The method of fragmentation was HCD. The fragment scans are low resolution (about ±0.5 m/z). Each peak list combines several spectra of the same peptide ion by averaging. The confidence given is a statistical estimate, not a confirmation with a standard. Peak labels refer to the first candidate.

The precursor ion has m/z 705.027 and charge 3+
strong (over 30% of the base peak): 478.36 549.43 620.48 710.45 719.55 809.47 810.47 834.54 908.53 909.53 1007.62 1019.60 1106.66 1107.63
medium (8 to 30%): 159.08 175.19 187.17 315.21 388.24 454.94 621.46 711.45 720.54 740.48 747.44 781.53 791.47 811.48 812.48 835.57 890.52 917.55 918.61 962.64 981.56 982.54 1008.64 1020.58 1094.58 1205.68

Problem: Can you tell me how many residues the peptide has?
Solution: Its length is 20 residues.

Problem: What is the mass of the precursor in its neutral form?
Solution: With 1.00728 as the proton mass, (m/z − 1.00728) × 3 = 2112.059 Da.

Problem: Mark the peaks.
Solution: 175.19 [y1], 478.36 [y4], 549.43 [y5], 620.48 [y6], 719.55 [y7], 834.54 [y8], 962.64 [y9], 1019.60 [y10], 1106.66 [y11], 1205.68 [y12], 710.45 [b6], 809.47 [b7], 908.53 [b8], 454.94 [b8^2+], 1007.62 [b9], 1094.58 [b10], 747.44 [b14^2+], 791.47 [b7-H2O], 890.52 [b8-H2O], 781.53 [a7], 621.46 [y6 isotope], 711.45 [b6 isotope], 720.54 [y7 isotope], 810.47 [b7 isotope], 835.57 [y8 isotope], 909.53 [b8 isotope], 1008.64 [b9 isotope], 1020.58 [y10 isotope], 1107.63 [y11 isotope]

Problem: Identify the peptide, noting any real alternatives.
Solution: HTIQDDVVVSGQDVAAGFVR
P(correct): 99%

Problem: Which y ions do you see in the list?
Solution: y1, y4, y5, y6, y7, y8, y9, y10, y11 and y12.

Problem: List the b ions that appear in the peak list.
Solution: b6, b7, b8, b9, b10 and b14.

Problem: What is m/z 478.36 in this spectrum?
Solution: m/z 478.36, ion y4, the last 4 residues (GFVR), charge 1+.